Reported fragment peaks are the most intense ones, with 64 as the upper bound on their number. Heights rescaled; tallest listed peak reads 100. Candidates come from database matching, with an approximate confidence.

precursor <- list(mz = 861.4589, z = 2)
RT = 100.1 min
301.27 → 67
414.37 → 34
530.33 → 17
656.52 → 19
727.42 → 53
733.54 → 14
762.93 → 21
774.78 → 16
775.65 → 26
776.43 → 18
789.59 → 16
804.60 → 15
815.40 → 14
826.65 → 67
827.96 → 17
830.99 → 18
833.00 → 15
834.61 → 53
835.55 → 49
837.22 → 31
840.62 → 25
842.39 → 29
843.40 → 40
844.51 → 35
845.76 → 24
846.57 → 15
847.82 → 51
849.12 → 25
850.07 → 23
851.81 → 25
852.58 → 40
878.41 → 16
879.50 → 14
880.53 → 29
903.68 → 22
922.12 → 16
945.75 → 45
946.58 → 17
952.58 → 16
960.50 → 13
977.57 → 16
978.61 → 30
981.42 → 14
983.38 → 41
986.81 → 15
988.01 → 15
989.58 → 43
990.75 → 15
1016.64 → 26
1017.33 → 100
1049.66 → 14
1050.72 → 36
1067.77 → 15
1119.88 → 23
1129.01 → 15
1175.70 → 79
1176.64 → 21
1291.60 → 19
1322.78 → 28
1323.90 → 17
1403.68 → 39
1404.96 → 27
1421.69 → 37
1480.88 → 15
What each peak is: no ion series assigned
Possible peptides: no confident match
Precursor neutral mass: 1720.903 Da

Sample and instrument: The sample comes from Mus musculus. Protein cleavage by trypsin. Data were collected with CID fragmentation on LTQ Orbitrap Elite. Expect fragment mass errors of up to 0.5 m/z.